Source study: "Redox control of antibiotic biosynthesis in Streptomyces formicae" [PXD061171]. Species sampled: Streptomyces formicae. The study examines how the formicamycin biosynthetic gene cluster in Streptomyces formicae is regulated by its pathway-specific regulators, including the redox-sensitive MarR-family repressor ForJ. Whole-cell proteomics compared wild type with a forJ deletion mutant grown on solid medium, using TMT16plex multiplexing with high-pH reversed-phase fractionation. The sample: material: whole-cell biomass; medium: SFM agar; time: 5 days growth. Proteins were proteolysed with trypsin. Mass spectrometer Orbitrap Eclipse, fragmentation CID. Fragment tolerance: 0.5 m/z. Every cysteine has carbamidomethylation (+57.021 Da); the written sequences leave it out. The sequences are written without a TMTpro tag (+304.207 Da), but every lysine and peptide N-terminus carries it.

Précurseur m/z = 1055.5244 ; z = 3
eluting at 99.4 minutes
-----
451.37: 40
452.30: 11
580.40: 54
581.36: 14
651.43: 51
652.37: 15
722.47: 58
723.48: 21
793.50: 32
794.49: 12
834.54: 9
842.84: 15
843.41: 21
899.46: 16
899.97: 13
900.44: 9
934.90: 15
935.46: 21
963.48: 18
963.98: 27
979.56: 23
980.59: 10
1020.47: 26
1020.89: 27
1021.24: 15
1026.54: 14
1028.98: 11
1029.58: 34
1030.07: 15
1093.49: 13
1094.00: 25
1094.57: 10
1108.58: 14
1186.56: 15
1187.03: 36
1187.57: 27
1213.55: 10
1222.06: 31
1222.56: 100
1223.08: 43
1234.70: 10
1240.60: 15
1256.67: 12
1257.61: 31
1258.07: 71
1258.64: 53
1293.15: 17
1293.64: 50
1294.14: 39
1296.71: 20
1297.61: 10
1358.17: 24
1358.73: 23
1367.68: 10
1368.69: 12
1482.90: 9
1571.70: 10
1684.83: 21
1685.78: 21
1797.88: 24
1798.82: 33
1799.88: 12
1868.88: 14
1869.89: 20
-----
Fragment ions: y1 at 451.37, y2 at 580.40, y3 at 651.43, y4 at 722.47, y5 at 793.50, y6 at 979.56, y7 at 1108.58, y9 at 1296.71, y10 at 1367.68, b5 at 834.54, b9 at 1240.60, b12 at 1571.70, b13 at 1684.83, b13^2 at 842.84, b14 at 1797.88, b14^2 at 899.46, b15 at 1868.88, b15^2 at 934.90, b17^2 at 1028.98, b18^2 at 1094.00, b19^2 at 1187.03, b20^2 at 1222.06, b21^2 at 1258.07, b22^2 at 1293.15, a7 at 1026.54, b16^2 or y15^2 at 963.48, y1+i at 452.30, y2+i at 581.36, y3+i at 652.37, y4+i at 723.48, y5+i at 794.49, y6+i at 980.59, y9+i at 1297.61, b13+i at 1685.78
What it could be:
- VLSDDGYGEDSEIIAGMEWAAAEK (very strong, 99%)
Theoretical neutral mass: 3163.5517 Da
Matched intensity: 51%
Bonds covered: 13 of 23
Measured neutral mass: 3163.551 Da